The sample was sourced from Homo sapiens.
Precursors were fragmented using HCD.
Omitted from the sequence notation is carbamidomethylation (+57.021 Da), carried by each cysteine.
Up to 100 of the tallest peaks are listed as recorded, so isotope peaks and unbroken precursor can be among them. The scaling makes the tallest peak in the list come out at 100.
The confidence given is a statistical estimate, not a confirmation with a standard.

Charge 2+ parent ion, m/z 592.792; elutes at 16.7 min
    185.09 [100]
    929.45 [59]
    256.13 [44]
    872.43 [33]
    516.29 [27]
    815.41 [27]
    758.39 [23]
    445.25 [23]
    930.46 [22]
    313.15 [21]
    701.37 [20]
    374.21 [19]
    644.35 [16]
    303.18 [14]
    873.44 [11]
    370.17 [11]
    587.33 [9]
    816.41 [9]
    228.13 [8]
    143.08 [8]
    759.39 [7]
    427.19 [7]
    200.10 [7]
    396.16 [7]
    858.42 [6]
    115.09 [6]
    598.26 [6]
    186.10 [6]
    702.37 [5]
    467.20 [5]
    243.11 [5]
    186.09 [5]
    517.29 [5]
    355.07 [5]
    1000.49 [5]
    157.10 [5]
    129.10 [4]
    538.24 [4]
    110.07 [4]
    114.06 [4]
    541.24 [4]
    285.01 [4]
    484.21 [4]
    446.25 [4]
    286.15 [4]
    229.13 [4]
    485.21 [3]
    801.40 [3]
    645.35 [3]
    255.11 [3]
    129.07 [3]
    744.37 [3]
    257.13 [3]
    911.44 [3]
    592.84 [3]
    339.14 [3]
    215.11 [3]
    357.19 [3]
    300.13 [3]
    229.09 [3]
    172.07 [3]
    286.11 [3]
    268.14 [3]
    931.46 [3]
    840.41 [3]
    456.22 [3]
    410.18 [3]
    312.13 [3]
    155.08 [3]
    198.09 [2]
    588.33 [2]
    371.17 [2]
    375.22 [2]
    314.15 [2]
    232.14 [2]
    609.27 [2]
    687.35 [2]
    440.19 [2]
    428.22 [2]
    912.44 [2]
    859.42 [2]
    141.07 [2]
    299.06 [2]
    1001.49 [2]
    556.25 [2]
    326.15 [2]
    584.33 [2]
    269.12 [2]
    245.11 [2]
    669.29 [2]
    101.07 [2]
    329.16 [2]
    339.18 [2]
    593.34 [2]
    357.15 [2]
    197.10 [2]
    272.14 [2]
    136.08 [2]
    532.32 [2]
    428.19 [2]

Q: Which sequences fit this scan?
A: (ac)-AAAGGGGGGAAAAGRA
P(correct): 99%
Could also be: none

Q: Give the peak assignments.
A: 101.07 [internal AG-CO]; 114.06 [b1]; 115.09 [internal AA-CO]; 129.07 [internal AG]; 143.08 [internal AA]; 157.10 [a2]; 172.07 [internal GGG]; 185.09 [b2]; 186.09 [internal AGG]; 186.10 [b2+i]; 200.10 [internal AAG]; 228.13 [a3]; 229.09 [internal GGGG]; 229.13 [y2-NH3]; 243.11 [internal AGGG]; 256.13 [b3]; 257.13 [b3+i]; 286.15 [y3-NH3]; 303.18 [y3]; 313.15 [b4]; 357.19 [y4-NH3]; 370.17 [b5]; 374.21 [y4]; 375.22 [y4+i]; 427.19 [b6]; 428.22 [y5-NH3]; 445.25 [y5]; 446.25 [y5+i]; 484.21 [b7]; 516.29 [y6]; 517.29 [y6+i]; 541.24 [b8]; 587.33 [y7]; 588.33 [y7+i]; 598.26 [b9]; 644.35 [y8]; 645.35 [y8+i]; 669.29 [b10]; 701.37 [y9]; 702.37 [y9+i]; 758.39 [y10]; 759.39 [y10+i]; 815.41 [y11]; 816.41 [y11+i]; 872.43 [y12]; 873.44 [y12+i]; 912.44 [y13-NH3]; 929.45 [y13]; 930.46 [y13+i]; 931.46 [y13+2i]; 1000.49 [y14]; 1001.49 [y14+i]

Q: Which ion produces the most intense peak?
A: The ion b2 accounts for m/z 185.09: the first 2 residues (AA), charge 1+.

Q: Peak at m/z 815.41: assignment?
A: That's y11 at m/z 815.41, in other words the last 11 residues (GGGGAAAAGRA), charge 1+.